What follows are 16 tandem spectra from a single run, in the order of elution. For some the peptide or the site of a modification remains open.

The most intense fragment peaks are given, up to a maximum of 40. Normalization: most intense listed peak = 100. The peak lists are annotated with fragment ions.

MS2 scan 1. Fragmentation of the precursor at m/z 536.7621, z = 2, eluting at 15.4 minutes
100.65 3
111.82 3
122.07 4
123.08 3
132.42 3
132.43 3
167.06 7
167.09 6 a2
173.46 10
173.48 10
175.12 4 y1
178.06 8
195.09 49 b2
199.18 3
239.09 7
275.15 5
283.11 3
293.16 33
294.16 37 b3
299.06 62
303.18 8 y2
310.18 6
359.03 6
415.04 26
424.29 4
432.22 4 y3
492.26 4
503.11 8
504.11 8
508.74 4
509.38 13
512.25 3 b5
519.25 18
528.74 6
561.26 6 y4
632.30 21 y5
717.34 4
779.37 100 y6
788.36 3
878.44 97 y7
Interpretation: GHVFAEEQR
Estimated confidence: 99%
Not ruled out: nothing close
Mods: none; Elemental formula: C46H69N15O15; Explained intensity: 55%; Backbone bonds with an ion: 7 of 8; Order taken from the database: G1-H2

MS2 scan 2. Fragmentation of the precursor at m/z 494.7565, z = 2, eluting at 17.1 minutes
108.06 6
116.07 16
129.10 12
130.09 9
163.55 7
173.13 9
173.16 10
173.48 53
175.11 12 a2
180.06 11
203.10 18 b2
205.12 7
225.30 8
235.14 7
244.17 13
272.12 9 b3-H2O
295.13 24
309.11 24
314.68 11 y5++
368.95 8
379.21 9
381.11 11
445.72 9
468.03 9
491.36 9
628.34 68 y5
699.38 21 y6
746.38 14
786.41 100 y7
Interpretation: TTSAPNLER
Estimated confidence: 90%
Not ruled out: nothing close
Mods: none; Elemental formula: C40H69N13O16; Explained intensity: 45%; Backbone bonds with an ion: 3 of 8; Order taken from the database: P5-R9

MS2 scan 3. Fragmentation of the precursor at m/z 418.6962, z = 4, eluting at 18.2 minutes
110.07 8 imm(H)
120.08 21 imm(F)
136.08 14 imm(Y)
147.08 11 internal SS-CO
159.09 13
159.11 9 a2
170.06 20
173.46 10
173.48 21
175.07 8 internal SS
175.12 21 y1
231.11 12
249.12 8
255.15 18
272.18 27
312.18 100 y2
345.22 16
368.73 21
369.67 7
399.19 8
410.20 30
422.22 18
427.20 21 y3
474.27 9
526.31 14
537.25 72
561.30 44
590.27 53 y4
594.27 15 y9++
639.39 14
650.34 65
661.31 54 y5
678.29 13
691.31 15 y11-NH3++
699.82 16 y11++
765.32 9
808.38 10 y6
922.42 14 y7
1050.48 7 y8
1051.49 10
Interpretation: VSSPNHQNFAYDHR
Estimated confidence: 99%
Not ruled out: nothing close
Mods: none; Elemental formula: C72H102N24O23; Explained intensity: 45%; Backbone bonds with an ion: 10 of 13; Order taken from the database: V1-S3, P4-N5

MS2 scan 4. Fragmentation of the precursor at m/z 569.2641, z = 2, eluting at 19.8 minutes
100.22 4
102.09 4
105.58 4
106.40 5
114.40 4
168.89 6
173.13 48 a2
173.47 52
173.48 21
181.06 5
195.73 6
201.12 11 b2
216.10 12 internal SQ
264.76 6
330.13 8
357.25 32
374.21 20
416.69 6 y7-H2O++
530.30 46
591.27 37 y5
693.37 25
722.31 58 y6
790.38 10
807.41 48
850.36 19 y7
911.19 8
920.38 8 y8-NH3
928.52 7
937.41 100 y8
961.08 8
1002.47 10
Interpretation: SISQMSEAER
Estimated confidence: 90%
Not ruled out: nothing close
Mods: none; Elemental formula: C44H76N14O19S; Explained intensity: 47%; Backbone bonds with an ion: 4 of 9; Order taken from the database: S1-I2, S6-R10
Probably mixed in: DDVNYGVAQR/2 at m/z 568.77, with b3 330.13, y3 374.21, y5 530.30, y6 693.37, y7 807.41

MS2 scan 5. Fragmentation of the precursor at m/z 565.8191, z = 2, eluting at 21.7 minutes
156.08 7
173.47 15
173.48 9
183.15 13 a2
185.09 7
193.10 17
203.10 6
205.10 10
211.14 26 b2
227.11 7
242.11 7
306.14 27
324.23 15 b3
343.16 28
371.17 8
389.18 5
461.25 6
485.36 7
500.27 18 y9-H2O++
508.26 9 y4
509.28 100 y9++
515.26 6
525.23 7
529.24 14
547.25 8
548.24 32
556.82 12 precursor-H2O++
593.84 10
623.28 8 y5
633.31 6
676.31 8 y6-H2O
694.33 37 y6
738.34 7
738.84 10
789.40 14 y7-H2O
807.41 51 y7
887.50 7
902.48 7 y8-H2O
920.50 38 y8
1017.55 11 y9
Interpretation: IPLLADHSHK
Estimated confidence: 99%
Not ruled out: nothing close
Mods: none; Elemental formula: C51H83N15O14; Explained intensity: 57%; Backbone bonds with an ion: 6 of 9; Order taken from the database: H7-K10

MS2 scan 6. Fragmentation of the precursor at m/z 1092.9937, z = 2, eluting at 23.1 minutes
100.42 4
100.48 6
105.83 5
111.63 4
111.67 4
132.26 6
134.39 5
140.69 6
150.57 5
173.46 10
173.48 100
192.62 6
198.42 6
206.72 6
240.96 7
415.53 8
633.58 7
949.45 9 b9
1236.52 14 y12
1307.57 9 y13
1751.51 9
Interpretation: GKDVEVSYAPESETGDSAESK
Estimated confidence: 60%
Not ruled out: nothing close

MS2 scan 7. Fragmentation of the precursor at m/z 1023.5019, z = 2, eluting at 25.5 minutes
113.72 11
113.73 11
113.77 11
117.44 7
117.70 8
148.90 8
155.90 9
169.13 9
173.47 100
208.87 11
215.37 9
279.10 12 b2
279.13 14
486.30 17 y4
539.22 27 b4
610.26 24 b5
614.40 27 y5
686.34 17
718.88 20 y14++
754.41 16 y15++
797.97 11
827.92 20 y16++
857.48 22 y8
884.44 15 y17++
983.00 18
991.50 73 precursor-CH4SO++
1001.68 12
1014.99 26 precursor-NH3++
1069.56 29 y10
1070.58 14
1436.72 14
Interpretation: DYLM(+15.99)APVGNPDGADKPNKK
Estimated confidence: 90%
Not ruled out: nothing close
Mods: oxidation on M4; Elemental formula: C88H140N24O30S; Explained intensity: 53%; Backbone bonds with an ion: 8 of 18; Order taken from the database: D1-Y2, P6-N9, P10-D11, G12-D14, P16-K19

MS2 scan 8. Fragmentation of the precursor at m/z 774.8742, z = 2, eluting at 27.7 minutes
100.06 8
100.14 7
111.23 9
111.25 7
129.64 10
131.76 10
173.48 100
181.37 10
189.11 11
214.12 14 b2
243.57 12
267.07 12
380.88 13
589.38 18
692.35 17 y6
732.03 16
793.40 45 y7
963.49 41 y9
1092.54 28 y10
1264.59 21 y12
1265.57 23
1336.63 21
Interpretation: VNAGDEGITSEDITK
Estimated confidence: 90%
Not ruled out: nothing close
Mods: none; Elemental formula: C63H105N17O28; Explained intensity: 36%; Backbone bonds with an ion: 6 of 14; Order taken from the database: V1-N2, G4-D5, G7-I8, S10-K15

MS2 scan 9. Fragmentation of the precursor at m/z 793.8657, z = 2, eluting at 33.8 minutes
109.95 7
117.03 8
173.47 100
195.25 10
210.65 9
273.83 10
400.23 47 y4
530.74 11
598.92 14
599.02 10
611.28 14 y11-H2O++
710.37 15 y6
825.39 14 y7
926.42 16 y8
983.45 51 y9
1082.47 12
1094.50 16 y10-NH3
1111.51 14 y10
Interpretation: FAEQQGTDFYPAGR
Estimated confidence: 90%
Not ruled out: nothing close
Mods: none; Elemental formula: C71H99N19O23; Explained intensity: 49%; Backbone bonds with an ion: 6 of 13; Order taken from the database: F1-Q4, F9-Y10, P11-R14

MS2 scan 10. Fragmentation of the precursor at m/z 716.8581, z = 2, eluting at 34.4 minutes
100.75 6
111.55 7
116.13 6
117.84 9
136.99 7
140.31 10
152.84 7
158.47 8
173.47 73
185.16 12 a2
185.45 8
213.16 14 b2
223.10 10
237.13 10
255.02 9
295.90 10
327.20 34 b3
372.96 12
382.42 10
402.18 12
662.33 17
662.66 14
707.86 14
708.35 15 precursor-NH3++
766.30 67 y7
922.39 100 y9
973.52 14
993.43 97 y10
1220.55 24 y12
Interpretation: VINLAGVGETGC(+57.02)DK
Estimated confidence: 90%
Not ruled out: nothing close
Mods: carbamidomethylation on C12; Elemental formula: C59H101N17O22S; Explained intensity: 57%; Backbone bonds with an ion: 5 of 13; Order taken from the database: V1-I2, G6-V7, G8-K14

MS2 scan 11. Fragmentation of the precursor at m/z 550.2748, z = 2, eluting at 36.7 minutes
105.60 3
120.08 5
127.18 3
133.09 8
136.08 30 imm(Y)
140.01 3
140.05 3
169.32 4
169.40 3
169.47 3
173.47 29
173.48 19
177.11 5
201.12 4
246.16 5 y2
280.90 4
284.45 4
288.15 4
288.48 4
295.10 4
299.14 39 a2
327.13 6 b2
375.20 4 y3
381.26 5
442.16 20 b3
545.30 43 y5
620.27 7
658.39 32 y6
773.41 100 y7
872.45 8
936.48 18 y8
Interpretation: YYDLGIEAR
Estimated confidence: 99%
Not ruled out: nothing close
Mods: none; Elemental formula: C50H74N12O16; Explained intensity: 69%; Backbone bonds with an ion: 6 of 8; Order taken from the database: G5-I6, A8-R9

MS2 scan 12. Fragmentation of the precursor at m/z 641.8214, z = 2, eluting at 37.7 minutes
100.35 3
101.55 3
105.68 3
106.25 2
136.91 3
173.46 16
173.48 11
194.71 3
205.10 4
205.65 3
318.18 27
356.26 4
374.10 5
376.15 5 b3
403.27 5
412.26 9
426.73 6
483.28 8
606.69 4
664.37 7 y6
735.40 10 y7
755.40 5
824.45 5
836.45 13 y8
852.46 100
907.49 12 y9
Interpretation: LDM(+15.99)ATAFGDVVK
Estimated confidence: 90%
Not ruled out: nothing close
Mods: oxidation on M3; Elemental formula: C56H91N13O19S; Explained intensity: 17%; Backbone bonds with an ion: 4 of 11; Order taken from the database: L1-M3, F7-K12

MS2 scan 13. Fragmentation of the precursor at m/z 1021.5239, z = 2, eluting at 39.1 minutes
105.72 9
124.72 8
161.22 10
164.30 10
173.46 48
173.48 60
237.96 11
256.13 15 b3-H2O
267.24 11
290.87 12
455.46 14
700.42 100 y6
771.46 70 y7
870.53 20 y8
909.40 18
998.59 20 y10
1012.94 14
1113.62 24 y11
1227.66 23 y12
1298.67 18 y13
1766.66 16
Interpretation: TTAVEQNANDGAVAPETLLK
Estimated confidence: 90%
Not ruled out: nothing close
Mods: none; Elemental formula: C86H144N24O33; Explained intensity: 55%; Backbone bonds with an ion: 7 of 19; Order taken from the database: T1-N7, G11-A12, P15-K20

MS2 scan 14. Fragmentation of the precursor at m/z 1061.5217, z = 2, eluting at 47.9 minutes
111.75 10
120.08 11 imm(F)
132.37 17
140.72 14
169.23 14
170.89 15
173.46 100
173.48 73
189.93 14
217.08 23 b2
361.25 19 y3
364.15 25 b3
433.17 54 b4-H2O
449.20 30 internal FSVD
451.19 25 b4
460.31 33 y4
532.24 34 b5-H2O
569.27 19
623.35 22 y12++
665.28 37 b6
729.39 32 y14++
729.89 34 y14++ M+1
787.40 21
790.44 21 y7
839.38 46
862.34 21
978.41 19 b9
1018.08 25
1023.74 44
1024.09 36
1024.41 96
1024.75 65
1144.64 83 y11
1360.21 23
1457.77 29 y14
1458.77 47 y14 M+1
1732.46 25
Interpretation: SEFSVDPDTPTGVC(+57.02)AVVLTK
Estimated confidence: 90%
Not ruled out: nothing close
Mods: carbamidomethylation on C14; Elemental formula: C92H148N22O33S; Explained intensity: 46%; Backbone bonds with an ion: 9 of 19; Order taken from the database: S1-E2, V5-D6, P7-D8, P10-V13, C14-V16, L18-K20

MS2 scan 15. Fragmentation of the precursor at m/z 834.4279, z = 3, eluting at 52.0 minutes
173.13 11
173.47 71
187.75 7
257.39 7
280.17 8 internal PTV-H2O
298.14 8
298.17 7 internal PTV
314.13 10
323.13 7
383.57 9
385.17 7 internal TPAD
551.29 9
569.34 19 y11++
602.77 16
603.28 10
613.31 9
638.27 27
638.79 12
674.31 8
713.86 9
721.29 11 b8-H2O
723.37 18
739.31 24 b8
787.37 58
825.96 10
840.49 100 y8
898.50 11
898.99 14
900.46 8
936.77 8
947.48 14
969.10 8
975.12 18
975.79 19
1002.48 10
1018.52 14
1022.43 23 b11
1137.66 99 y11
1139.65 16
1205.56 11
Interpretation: M(+15.99)GAAAGYTPADLSAAPTVPSLSALPR
Estimated confidence: 60%
Not ruled out: nothing close

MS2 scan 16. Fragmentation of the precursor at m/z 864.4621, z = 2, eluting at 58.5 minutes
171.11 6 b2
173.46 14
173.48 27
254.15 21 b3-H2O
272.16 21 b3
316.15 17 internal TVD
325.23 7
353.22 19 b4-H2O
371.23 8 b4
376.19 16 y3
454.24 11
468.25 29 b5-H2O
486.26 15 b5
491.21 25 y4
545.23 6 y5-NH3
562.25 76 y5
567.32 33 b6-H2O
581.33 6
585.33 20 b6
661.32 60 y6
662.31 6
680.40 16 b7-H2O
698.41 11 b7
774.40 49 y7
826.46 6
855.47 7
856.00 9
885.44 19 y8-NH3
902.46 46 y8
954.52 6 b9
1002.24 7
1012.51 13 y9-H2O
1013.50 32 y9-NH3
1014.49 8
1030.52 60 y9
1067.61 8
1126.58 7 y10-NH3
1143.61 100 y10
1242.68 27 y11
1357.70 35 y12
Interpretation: GLTVDVLQQIVADNDK
Estimated confidence: 99%
Not ruled out: nothing close
Mods: none; Elemental formula: C74H126N20O27; Explained intensity: 87%; Backbone bonds with an ion: 12 of 15; Order taken from the database: G1-L2, N14-K16

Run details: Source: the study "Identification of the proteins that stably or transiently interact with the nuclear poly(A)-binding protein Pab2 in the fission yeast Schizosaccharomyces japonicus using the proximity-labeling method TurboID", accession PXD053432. Derived from Schizosaccharomyces japonicus. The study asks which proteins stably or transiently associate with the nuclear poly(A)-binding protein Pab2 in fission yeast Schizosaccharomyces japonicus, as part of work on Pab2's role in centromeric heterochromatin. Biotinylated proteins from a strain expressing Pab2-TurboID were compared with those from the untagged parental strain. Conditions of this sample: material: vegetative cells; genotype: Pab2-TurboID fusion; treatment: bait: Pab2-TurboID proximity labeling; extract: streptavidin enrichment of biotinylated proteins. Cleavage enzyme: trypsin. Tandem mass spectra were obtained on Orbitrap Fusion by means of HCD fragmentation.